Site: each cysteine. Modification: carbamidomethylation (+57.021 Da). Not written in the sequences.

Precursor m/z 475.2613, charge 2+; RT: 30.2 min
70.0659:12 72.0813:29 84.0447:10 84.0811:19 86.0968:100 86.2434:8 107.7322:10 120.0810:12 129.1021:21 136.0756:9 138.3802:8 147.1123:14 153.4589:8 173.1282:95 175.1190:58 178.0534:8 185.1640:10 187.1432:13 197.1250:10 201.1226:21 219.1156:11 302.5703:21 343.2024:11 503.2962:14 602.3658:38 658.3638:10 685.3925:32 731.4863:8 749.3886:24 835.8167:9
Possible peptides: {"SIM[Oxidation]VNITR": "95%"}
Modified residues: oxidation on M3 | Molecular formula: C39H72N12O13S | Calculated mass: 948.5063 Da | Explained intensity: 58% | Cleavages seen: 4 of 7 | Source protein: Glutamate decarboxylase (ASPBRDRAFT_121266, A0A1L9UNV4) | Protein's organism: Aspergillus brasiliensis | Neutral mass: 948.508 Da
Ions assigned:
70.0659 12 n/a
72.0813 29 immonium V
84.0447 10 n/a
84.0811 19 n/a
86.0968 100 immonium L/I
86.2434 8 n/a
107.7322 10 n/a
120.0810 12 n/a
129.1021 21 n/a
136.0756 9 n/a
138.3802 8 n/a
147.1123 14 n/a
153.4589 8 n/a
173.1282 95 a2
175.1190 58 y1
178.0534 8 n/a
185.1640 10 n/a
187.1432 13 n/a
197.1250 10 n/a
201.1226 21 b2
219.1156 11 n/a
302.5703 21 n/a
343.2024 11 n/a
503.2962 14 y4
602.3658 38 y5
658.3638 10 n/a
685.3925 32 n/a
731.4863 8 n/a
749.3886 24 y6
835.8167 9 n/a

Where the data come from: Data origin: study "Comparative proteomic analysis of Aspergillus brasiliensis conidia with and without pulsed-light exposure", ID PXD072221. In terms of species, the sample is from Aspergillus brasiliensis CBS 101740. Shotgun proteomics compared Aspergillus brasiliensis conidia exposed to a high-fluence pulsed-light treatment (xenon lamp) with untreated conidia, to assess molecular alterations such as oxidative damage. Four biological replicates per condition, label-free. Recorded for this sample: strain: CBS 101740; material: conidia; treatment: pulsed light; dose: 1.24 J/cm2. The protease used was trypsin. Mass spectrometer: Q Exactive HF.